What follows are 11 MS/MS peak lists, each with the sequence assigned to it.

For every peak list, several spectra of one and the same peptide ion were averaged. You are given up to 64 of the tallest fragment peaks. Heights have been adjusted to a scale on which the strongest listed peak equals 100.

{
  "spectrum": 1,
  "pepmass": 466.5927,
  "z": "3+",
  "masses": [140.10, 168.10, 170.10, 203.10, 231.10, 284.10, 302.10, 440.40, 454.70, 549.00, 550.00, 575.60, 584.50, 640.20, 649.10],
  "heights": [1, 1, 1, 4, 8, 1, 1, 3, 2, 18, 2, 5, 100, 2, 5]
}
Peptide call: TEAPLNEKPATVK
Probability correct: 90%
From protein: Small ribosomal subunit protein uS19A (rps1501, O94715)
Peak assignments: 203.10 -> a2+ | 231.10 -> b2+ | 549.00 -> y10++ | 575.60 -> y11-H2O++ | 584.50 -> y11++ | 649.10 -> y12++

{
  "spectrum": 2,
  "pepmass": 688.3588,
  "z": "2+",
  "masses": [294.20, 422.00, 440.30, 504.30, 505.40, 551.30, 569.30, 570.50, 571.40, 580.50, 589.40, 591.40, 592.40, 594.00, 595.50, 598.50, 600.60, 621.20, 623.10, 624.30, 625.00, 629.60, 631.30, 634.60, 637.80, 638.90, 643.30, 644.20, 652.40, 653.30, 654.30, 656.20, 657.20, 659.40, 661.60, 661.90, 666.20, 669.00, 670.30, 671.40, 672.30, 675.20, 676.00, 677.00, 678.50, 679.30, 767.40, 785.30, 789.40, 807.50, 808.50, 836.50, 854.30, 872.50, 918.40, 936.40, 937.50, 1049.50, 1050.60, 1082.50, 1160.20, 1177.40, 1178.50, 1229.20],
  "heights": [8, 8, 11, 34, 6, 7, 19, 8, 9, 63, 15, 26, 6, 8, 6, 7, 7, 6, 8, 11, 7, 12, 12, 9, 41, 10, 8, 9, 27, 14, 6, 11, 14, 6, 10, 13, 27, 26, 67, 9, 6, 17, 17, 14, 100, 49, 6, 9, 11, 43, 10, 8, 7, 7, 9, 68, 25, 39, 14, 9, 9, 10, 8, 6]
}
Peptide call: TPQLEESSPIFK
Probability correct: 99%
From protein: Vacuolar protein sorting-associated protein 53 (vps53, P87129)
Peak assignments: 294.20 -> y2+ | 440.30 -> b4+ | 504.30 -> y4+ | 505.40 -> y4+ isotope | 551.30 -> b5-H2O+ | 569.30 -> b5+ | 580.50 -> y10-H2O++ | 589.40 -> y10++ | 591.40 -> y5+ | 592.40 -> y5+ isotope | 637.80 -> y11++ | 678.50 -> y6+ | 767.40 -> b7-H2O+ | 785.30 -> b7+ | 789.40 -> y7-H2O+ | 807.50 -> y7+ | 808.50 -> y7+ isotope | 854.30 -> b8-H2O+ | 872.50 -> b8+ | 918.40 -> y8-H2O+ | 936.40 -> y8+ | 937.50 -> y8+ isotope | 1049.50 -> y9+ | 1050.60 -> y9+ isotope | 1082.50 -> b10+ | 1177.40 -> y10+ | 1178.50 -> y10+ isotope

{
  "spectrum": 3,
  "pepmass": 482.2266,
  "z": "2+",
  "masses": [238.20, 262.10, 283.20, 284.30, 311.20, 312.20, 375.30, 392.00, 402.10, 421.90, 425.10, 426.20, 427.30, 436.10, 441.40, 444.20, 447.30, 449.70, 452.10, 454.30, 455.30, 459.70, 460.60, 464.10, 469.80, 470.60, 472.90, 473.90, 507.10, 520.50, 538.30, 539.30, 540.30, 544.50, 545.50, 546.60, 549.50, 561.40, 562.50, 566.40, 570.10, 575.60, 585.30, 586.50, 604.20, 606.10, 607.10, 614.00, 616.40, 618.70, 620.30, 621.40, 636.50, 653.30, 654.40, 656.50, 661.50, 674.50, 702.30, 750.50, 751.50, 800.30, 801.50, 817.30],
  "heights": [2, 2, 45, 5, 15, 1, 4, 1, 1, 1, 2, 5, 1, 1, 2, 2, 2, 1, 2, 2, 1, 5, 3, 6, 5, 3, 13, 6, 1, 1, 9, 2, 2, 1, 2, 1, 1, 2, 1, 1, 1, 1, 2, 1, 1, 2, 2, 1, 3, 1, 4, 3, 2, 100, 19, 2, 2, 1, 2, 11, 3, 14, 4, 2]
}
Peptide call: YFDYLDK
Probability correct: 99%
From protein: O-glycoside alpha-1,2-mannosyltransferase omh1 (omh1, O60160)
Peak assignments: 262.10 -> y2+ | 283.20 -> a2+ | 311.20 -> b2+ | 375.30 -> y3+ | 426.20 -> b3+ | 427.30 -> b3+ isotope | 472.90 -> precursor-H2O++ | 538.30 -> y4+ | 539.30 -> y4+ isotope | 653.30 -> y5+ | 654.40 -> y5+ isotope | 800.30 -> y6+ | 817.30 -> b6+

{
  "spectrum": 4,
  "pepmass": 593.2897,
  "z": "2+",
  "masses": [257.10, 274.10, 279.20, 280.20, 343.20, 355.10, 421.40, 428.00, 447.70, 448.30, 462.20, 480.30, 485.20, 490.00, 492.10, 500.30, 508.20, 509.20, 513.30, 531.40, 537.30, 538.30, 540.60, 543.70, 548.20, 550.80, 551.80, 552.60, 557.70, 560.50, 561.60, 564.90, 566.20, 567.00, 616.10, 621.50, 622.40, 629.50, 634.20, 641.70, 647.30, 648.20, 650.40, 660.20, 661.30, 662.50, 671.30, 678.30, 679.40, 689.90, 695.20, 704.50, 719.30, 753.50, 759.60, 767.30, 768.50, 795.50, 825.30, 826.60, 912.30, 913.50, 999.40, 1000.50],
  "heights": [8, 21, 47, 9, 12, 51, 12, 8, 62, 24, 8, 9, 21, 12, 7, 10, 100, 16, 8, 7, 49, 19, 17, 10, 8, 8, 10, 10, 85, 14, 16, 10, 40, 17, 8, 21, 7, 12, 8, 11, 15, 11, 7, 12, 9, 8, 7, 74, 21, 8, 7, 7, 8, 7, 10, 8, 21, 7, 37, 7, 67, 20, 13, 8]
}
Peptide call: WSSFGISM(ox)VR
Probability correct: 99%
From protein: Uncharacterized protein C962.01 (SPCC962.01, O14065)
Peak assignments: 257.10 -> y2-NH3+ | 274.10 -> b2+ or y2+ | 500.30 -> y9++ | 508.20 -> y4+ or b4+ | 548.20 -> b5-NH3+ | 660.20 -> b6-H2O+ or y6-H2O+ | 678.30 -> y6+ | 679.40 -> y6+ isotope | 825.30 -> y7+ | 912.30 -> b8+ or y8+ | 999.40 -> y9+ | 1000.50 -> y9+ isotope

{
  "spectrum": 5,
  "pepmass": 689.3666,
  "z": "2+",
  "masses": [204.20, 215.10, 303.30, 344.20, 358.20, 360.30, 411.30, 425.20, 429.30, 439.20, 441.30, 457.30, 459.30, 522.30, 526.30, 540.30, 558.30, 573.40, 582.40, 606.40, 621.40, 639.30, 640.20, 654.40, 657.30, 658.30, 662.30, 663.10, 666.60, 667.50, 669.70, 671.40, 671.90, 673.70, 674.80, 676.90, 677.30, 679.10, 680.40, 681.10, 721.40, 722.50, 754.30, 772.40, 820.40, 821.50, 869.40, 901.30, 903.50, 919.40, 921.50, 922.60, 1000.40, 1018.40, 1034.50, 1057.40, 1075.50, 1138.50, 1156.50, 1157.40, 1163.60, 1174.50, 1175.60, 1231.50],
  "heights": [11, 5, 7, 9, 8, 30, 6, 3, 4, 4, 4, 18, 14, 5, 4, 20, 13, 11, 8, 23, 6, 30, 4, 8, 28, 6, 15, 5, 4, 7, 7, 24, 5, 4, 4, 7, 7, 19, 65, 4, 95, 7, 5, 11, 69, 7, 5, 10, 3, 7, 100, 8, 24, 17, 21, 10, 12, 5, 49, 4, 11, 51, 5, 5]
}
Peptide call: VDELTVDFVGVGK
Probability correct: 99%
From protein: Small ribosomal subunit protein RACK1 (cpc2, Q10281)
Peak assignments: 204.20 -> y2+ | 215.10 -> b2+ | 303.30 -> y3+ | 344.20 -> b3+ | 360.30 -> y4+ | 429.30 -> a4+ | 439.20 -> b4-H2O+ | 441.30 -> y5-H2O+ | 457.30 -> b4+ | 459.30 -> y5+ | 540.30 -> b5-H2O+ | 558.30 -> b5+ | 573.40 -> y11-H2O++ | 582.40 -> y11++ | 606.40 -> y6+ | 639.30 -> b6-H2O+ | 640.20 -> b6-H2O+ isotope | 657.30 -> b6+ | 658.30 -> b6+ isotope | 680.40 -> precursor-H2O++ | 721.40 -> y7+ | 722.50 -> y7+ isotope | 754.30 -> b7-H2O+ | 772.40 -> b7+ | 820.40 -> y8+ | 821.50 -> y8+ isotope | 903.50 -> y9-H2O+ | 919.40 -> b8+ | 921.50 -> y9+ | 922.60 -> y9+ isotope | 1018.40 -> b9+ | 1034.50 -> y10+ | 1075.50 -> b10+ | 1156.50 -> b11-H2O+ | 1157.40 -> b11-H2O+ isotope | 1163.60 -> y11+ | 1174.50 -> b11+ | 1175.60 -> b11+ isotope | 1231.50 -> b12+

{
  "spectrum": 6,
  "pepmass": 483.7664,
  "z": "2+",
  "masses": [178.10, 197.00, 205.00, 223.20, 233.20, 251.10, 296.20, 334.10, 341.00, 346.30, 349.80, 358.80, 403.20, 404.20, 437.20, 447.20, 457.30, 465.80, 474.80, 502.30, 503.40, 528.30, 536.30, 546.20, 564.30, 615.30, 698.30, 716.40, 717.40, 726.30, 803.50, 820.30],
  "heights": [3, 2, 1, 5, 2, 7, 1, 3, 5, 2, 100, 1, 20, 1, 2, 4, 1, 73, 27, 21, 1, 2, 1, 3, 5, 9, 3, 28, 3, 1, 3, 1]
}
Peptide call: YSTLVGAQK
Probability correct: 99%
From protein: Probable mitochondrial phosphate carrier protein (SPBC1703.13c, Q9P7V8)
Peak assignments: 223.20 -> a2+ | 251.10 -> b2+ | 334.10 -> b3-H2O+ | 349.80 -> y7-H2O++ | 403.20 -> y4+ | 404.20 -> y4+ isotope | 447.20 -> b4-H2O+ | 474.80 -> precursor-H2O++ | 502.30 -> y5+ | 503.40 -> y5+ isotope | 546.20 -> b5-H2O+ | 564.30 -> b5+ | 615.30 -> y6+ | 698.30 -> y7-H2O+ | 716.40 -> y7+ | 717.40 -> y7+ isotope | 803.50 -> y8+

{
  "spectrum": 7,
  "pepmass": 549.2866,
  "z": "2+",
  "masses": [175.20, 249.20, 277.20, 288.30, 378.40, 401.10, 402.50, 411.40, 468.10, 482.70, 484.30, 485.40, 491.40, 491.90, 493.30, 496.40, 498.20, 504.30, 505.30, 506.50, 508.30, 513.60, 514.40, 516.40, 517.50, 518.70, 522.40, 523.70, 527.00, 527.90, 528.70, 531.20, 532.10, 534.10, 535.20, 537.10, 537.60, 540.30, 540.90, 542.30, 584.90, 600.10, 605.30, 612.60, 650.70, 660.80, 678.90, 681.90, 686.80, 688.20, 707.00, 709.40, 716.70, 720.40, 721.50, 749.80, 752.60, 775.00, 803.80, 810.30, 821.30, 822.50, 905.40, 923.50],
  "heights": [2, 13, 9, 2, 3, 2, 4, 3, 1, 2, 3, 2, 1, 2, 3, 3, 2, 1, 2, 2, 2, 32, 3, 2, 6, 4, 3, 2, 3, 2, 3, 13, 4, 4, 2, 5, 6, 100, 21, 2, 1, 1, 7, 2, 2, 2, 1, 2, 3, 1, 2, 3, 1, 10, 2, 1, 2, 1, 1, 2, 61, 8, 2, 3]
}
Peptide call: YLTDGM(ox)LLR
Probability correct: 99%
Peak assignments: 175.20 -> y1+ | 249.20 -> a2+ | 277.20 -> b2+ | 288.30 -> y2+ | 378.40 -> b3+ | 411.40 -> y7++ | 493.30 -> b4+ | 531.20 -> y4-NH3+ | 532.10 -> y4-NH3+ isotope | 540.30 -> precursor-H2O++ | 605.30 -> y5+ | 720.40 -> y6+ | 721.50 -> y6+ isotope | 821.30 -> y7+ | 923.50 -> b8+

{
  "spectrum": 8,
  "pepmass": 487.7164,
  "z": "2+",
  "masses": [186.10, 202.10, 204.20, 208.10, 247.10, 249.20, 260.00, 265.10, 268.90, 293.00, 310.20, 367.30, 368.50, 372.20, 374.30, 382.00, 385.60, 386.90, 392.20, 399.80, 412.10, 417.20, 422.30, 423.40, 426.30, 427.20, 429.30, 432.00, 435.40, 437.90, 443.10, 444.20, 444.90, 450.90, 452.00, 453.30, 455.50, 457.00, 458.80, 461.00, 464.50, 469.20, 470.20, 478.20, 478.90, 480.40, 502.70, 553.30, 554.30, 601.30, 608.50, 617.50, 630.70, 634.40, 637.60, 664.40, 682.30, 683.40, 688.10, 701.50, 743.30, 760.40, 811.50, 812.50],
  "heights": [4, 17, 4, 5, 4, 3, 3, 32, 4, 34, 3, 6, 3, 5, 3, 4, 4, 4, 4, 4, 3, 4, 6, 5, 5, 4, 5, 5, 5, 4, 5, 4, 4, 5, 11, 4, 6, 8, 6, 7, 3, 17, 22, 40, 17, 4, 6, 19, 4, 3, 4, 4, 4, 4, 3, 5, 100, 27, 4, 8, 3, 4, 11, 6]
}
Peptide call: YEEWYGK
Probability correct: 98%
From protein: Pre-mRNA-splicing factor brr2 (brr2, Q9UT24)
Peak assignments: 204.20 -> y2+ | 265.10 -> a2+ | 293.00 -> b2+ | 367.30 -> y3+ | 422.30 -> b3+ | 478.90 -> precursor-H2O++ | 553.30 -> y4+ | 554.30 -> y4+ isotope | 664.40 -> y5-H2O+ | 682.30 -> y5+ | 683.40 -> y5+ isotope | 811.50 -> y6+ | 812.50 -> y6+ isotope

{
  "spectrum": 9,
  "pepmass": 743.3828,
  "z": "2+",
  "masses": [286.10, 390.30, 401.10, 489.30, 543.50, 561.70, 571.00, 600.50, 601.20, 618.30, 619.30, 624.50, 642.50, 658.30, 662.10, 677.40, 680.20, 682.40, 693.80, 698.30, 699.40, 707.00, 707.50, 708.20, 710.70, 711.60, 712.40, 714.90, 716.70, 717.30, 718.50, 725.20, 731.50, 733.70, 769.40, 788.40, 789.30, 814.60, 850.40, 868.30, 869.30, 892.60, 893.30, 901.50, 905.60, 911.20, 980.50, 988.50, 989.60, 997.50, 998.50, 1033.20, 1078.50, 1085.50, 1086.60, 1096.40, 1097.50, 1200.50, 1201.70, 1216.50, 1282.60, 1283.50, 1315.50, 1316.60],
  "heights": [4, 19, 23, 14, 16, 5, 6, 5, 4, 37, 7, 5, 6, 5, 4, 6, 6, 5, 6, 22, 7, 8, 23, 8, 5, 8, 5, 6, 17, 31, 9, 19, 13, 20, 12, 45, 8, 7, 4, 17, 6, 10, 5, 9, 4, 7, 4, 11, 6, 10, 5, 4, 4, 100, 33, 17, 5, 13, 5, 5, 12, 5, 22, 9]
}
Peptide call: VADDPSLAVEVWGK
Probability correct: 99%
From protein: Dihydroorotate dehydrogenase (quinone), mitochondrial (ura3, P32747)
Peak assignments: 286.10 -> b3+ | 390.30 -> y3+ | 401.10 -> b4+ | 489.30 -> y4+ | 543.50 -> y10++ | 618.30 -> y5+ | 619.30 -> y5+ isotope | 658.30 -> y12++ | 680.20 -> b7-H2O+ | 693.80 -> y13++ | 698.30 -> b7+ | 717.30 -> y6+ | 769.40 -> b8+ | 788.40 -> y7+ | 789.30 -> y7+ isotope | 850.40 -> b9-H2O+ | 868.30 -> b9+ | 869.30 -> b9+ isotope | 901.50 -> y8+ | 988.50 -> y9+ | 989.60 -> y9+ isotope | 997.50 -> b10+ | 998.50 -> b10+ isotope | 1078.50 -> b11-H2O+ | 1085.50 -> y10+ | 1086.60 -> y10+ isotope | 1096.40 -> b11+ | 1097.50 -> b11+ isotope | 1200.50 -> y11+ | 1201.70 -> y11+ isotope | 1282.60 -> b12+ | 1283.50 -> b12+ isotope | 1315.50 -> y12+ | 1316.60 -> y12+ isotope

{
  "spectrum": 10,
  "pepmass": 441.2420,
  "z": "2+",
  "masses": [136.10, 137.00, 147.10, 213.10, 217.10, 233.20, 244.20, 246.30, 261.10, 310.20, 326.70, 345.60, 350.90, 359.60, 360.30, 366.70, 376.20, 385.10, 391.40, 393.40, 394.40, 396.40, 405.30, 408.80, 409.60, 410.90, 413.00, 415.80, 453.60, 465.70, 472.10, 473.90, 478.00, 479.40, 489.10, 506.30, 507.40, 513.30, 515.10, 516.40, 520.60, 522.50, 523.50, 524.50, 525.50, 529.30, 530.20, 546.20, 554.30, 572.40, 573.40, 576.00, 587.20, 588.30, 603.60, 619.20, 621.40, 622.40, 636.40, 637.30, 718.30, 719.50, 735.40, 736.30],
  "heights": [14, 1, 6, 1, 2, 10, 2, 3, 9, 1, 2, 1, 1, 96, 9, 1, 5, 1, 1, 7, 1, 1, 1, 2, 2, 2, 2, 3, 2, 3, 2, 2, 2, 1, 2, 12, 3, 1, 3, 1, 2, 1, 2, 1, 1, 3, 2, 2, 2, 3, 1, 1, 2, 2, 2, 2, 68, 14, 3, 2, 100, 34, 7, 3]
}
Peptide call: YPDLFVK
Probability correct: 99%
From protein: Uncharacterized dipeptidase C3A11.10c (SPAC3A11.10c, O14124)
Peak assignments: 147.10 -> y1+ | 233.20 -> a2+ | 246.30 -> y2+ | 261.10 -> b2+ | 359.60 -> y6++ | 393.40 -> y3+ | 394.40 -> y3+ isotope | 506.30 -> y4+ | 507.40 -> y4+ isotope | 621.40 -> y5+ | 622.40 -> y5+ isotope | 636.40 -> b5+ | 718.30 -> y6+ | 735.40 -> b6+ | 736.30 -> b6+ isotope

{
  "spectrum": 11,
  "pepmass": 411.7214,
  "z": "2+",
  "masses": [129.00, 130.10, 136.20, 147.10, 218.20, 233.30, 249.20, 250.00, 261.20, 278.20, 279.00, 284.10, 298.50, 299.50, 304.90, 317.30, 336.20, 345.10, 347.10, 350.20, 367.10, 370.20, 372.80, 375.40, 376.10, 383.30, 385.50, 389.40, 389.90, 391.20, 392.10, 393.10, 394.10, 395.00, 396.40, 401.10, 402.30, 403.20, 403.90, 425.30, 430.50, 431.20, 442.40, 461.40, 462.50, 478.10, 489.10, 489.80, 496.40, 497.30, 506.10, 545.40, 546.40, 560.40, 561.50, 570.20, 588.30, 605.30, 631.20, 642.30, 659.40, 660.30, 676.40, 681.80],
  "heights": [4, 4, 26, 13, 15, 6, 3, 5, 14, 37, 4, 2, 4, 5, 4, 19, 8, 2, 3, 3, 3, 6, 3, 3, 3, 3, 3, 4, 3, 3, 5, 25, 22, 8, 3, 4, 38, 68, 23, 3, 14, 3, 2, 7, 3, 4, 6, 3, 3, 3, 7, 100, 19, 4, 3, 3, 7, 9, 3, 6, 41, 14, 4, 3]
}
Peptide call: YNDIVAK
Probability correct: 99%
From protein: Large ribosomal subunit protein uL13B (rpl1601, O42991)
Peak assignments: 130.10 -> y1-NH3+ | 147.10 -> y1+ | 218.20 -> y2+ | 261.20 -> b2-NH3+ | 278.20 -> b2+ | 317.30 -> y3+ | 376.10 -> b3-NH3+ | 393.10 -> b3+ | 402.30 -> precursor-H2O++ | 430.50 -> y4+ | 545.40 -> y5+ | 546.40 -> y5+ isotope | 588.30 -> b5-NH3+ | 605.30 -> b5+ | 659.40 -> y6+ | 660.30 -> y6+ isotope | 676.40 -> b6+

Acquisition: The sample was prepared from Schizosaccharomyces pombe. Fragmented using CID. Fragment masses are of low resolution, good to about 0.5 m/z.